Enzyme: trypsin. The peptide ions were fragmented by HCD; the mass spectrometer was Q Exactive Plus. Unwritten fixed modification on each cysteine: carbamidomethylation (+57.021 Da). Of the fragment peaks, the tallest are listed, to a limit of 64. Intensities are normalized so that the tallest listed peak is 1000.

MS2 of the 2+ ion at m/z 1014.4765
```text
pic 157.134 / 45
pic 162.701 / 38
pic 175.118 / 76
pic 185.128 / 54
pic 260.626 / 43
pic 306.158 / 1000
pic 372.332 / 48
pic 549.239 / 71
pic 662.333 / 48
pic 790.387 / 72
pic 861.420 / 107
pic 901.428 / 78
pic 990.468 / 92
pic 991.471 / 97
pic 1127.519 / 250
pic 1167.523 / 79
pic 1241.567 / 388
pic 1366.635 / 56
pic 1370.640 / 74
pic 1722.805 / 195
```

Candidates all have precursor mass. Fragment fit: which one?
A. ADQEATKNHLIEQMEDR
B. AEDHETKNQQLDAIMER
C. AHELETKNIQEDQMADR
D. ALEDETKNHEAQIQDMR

D
Tally of matched b and y ions: 1 for A, 1 for B, 1 for C and 14 for D.

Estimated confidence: 99%
Assigned peaks: 157.134 a2; 175.118 y1; 185.128 b2; 306.158 y2; 549.239 y4; 662.333 y5; 790.387 y6; 861.420 y7; 901.428 b8; 990.468 y8; 991.471 y8 isotope; 1127.519 y9; 1167.523 b10; 1241.567 y10; 1366.635 b12; 1722.805 b15